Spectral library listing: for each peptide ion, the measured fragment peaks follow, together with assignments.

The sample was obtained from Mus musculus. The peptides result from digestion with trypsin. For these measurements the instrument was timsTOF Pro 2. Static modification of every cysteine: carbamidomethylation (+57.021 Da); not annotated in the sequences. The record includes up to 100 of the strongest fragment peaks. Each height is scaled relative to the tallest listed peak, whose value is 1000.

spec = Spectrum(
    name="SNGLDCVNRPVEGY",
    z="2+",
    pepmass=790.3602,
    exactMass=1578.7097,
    peak_list=[(225.07, 75), (251.10, 72), (259.10, 165, "b3"), (260.12, 116), (269.13, 84), (275.10, 79), (309.16, 82), (318.17, 73), (323.17, 108), (326.17, 243, "internal PVE"), (327.17, 341), (350.13, 132, "y3-H2O"), (351.14, 185), (355.16, 109, "b4-NH3"), (368.14, 122, "y3"), (370.25, 92), (372.18, 106, "b4"), (391.16, 107), (400.18, 93), (421.70, 112), (426.11, 80), (428.21, 92), (452.17, 83), (464.71, 81), (467.70, 81), (469.20, 115, "b5-H2O"), (470.18, 138, "b5-NH3"), (476.72, 98), (487.22, 145, "b5"), (509.23, 228), (517.34, 92), (528.23, 104), (534.26, 82), (539.75, 93), (544.75, 94), (545.26, 96), (564.26, 631, "y5"), (564.29, 115), (566.27, 105), (595.76, 132, "y10-H2O++"), (607.30, 73), (607.50, 105), (614.80, 481), (615.31, 132), (630.24, 145), (649.25, 85), (652.78, 93), (666.81, 86), (668.80, 78), (676.32, 562), (702.35, 85, "y6-H2O"), (704.34, 73), (709.35, 79), (718.32, 75), (720.36, 179, "y6"), (722.37, 72), (728.31, 85, "b7-H2O"), (731.35, 89), (746.83, 85, "y13++"), (759.87, 92), (760.87, 125), (769.25, 81), (778.88, 77), (781.36, 135, "precursor-H2O++"), (781.84, 271, "precursor-NH3++"), (785.36, 105), (816.39, 92, "y7-H2O"), (832.40, 80), (834.41, 591, "y7"), (835.44, 101), (839.35, 75), (856.42, 85), (933.47, 445, "y8"), (953.46, 75), (954.48, 75), (970.43, 164), (983.50, 72), (988.46, 97, "a9"), (1016.45, 480, "b9"), (1029.47, 83), (1081.39, 76), (1093.51, 428, "y9"), (1094.51, 613), (1113.52, 75, "b10"), (1140.54, 156), (1184.57, 89, "a11"), (1185.58, 91, "a11 iso1"), (1195.54, 107, "b11-NH3"), (1196.56, 112, "b11-NH3 iso1"), (1208.53, 1000, "y10"), (1212.58, 273, "b11"), (1212.96, 74), (1214.60, 79), (1221.51, 80), (1280.48, 88), (1337.59, 72), (1342.62, 125), (1353.64, 112), (1379.66, 92), (1428.66, 82)]
)
Match confidence: 0.99

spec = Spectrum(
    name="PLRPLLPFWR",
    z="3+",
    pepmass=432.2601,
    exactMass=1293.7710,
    peak_list=[(96.98, 11), (97.26, 11), (114.44, 11), (124.60, 11), (137.61, 11), (142.62, 11), (150.40, 11), (150.93, 11), (157.69, 11), (168.16, 11), (173.20, 11), (187.80, 11), (198.09, 42), (204.13, 145), (230.10, 106), (232.13, 108), (237.13, 142), (274.15, 101), (275.18, 124), (276.20, 251), (291.14, 102), (295.94, 13), (299.10, 46), (299.15, 98), (321.01, 29), (323.20, 131), (331.73, 240), (335.18, 102), (338.07, 94), (339.24, 134, "a3"), (342.00, 27), (344.17, 422, "y2-NH3"), (350.18, 88), (350.27, 92), (367.24, 43, "b3"), (370.24, 84), (377.18, 110), (378.15, 89), (397.24, 65), (403.18, 149), (404.25, 61), (416.19, 48), (422.28, 106), (430.34, 13), (437.17, 175), (447.26, 149, "b4-NH3"), (452.33, 239), (453.38, 69), (461.22, 115), (464.30, 115, "b4"), (465.30, 27), (466.30, 92), (467.30, 62), (479.34, 14), (481.32, 190), (485.22, 78), (491.24, 125, "y3-NH3"), (504.28, 43), (508.26, 198, "y3"), (513.80, 135), (515.31, 91), (522.25, 83), (522.30, 61), (542.82, 139, "y8++"), (545.28, 70), (547.41, 99), (549.36, 103), (549.38, 1000, "a5"), (551.25, 59), (552.23, 180), (565.40, 38), (565.42, 96), (567.30, 91), (576.32, 56), (576.91, 28), (577.33, 69), (577.38, 593, "b5"), (597.27, 68), (599.36, 354, "y9++"), (605.32, 546, "y4"), (607.05, 13), (646.46, 40), (653.34, 59), (662.46, 130), (662.47, 260), (664.49, 61), (664.54, 27), (669.38, 89), (674.40, 73), (678.33, 84), (701.16, 50), (718.39, 107, "y5"), (720.39, 88), (743.46, 60), (822.39, 34), (928.51, 61), (929.56, 78), (930.54, 188), (1171.09, 13), (1339.46, 13)]
)
Match confidence: 0.99